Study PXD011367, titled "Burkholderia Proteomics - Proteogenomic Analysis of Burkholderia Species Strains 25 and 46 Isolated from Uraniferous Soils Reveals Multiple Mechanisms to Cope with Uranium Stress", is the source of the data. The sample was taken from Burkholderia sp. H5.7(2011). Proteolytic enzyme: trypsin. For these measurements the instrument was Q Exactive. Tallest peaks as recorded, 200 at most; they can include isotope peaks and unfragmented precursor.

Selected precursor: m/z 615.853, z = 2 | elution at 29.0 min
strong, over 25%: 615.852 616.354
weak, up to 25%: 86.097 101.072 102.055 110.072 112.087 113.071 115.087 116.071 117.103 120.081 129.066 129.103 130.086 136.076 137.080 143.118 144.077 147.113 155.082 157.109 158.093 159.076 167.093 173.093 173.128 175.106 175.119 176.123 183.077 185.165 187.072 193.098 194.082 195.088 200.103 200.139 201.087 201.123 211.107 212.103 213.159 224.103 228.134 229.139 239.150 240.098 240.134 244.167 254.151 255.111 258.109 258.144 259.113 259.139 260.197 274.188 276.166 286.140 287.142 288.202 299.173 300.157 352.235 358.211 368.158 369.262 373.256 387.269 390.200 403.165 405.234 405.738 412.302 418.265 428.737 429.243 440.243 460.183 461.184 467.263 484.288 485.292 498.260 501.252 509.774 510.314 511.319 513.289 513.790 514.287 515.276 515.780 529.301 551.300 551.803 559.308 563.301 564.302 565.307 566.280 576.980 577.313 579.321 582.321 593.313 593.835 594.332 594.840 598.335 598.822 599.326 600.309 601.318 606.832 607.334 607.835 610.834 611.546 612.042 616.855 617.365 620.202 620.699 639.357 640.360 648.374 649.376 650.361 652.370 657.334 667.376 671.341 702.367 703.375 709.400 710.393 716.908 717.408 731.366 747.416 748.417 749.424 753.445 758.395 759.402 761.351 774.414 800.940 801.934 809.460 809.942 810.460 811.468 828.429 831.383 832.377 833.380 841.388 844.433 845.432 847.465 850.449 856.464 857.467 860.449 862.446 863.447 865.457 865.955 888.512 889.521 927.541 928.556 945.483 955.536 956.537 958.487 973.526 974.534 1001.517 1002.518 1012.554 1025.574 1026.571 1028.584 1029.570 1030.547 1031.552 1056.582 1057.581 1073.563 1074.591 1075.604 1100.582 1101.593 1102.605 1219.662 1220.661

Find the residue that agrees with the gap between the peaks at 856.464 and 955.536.
The peaks are 99.072 apart, matching valine (V) with residue mass 99.068.

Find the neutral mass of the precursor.
1229.691 Da, obtained as 2 × (m/z − 1.00728).

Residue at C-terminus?
It is arginine (R).

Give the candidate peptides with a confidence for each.
IVRDPAGFVTR
Chance of being right: 0.99

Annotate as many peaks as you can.
86.097 is immonium L/I, 101.072 is int. AG-CO, 112.087 is immonium R-NH3, 120.081 is immonium F, 129.066 is int. AG, 157.109 is y(1)-H2O+, 158.093 is y(1)-NH3+, 173.128 is int. VT-CO, 175.119 is y(1)+, 176.123 is y(1)+ iso1, 185.165 is a(2)+, 201.123 is int. VT, 213.159 is b(2)+, 259.139 is y(2)-NH3+, 276.166 is y(2)+, 352.235 is b(3)-NH3+, 358.211 is y(3)-NH3+, 369.262 is b(3)+, 428.737 is b(8)++, 467.263 is b(4)-NH3+, 484.288 is b(4)+, 485.292 is b(4)+ iso1, 509.774 is y(9)++, 559.308 is y(10)++, 579.321 is y(5)+, 607.334 is precursor-NH3++, 607.835 is precursor-NH3++ iso1, 615.852 is precursor++, 616.354 is precursor++ iso1, 616.855 is precursor++ iso2, 650.361 is y(6)+, 652.370 is b(6)+, 709.400 is b(7)+, 747.416 is y(7)+, 748.417 is y(7)+ iso1, 749.424 is y(7)+ iso2, 844.433 is y(8)-H2O+, 845.432 is y(8)-H2O+ iso1, 856.464 is b(8)+, 857.467 is b(8)+ iso1, 862.446 is y(8)+, 863.447 is y(8)+ iso1, 927.541 is a(9)+, 955.536 is b(9)+, 956.537 is b(9)+ iso1, 1001.517 is y(9)-NH3+, 1002.518 is y(9)-NH3+ iso1, 1028.584 is a(10)+, 1056.582 is b(10)+, 1057.581 is b(10)+ iso1, 1100.582 is y(10)-NH3+

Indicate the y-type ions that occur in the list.
y1, y2, y5, y6, y7, y8, y9 and y10.

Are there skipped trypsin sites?
No cut occurred after R3, so the count is 1.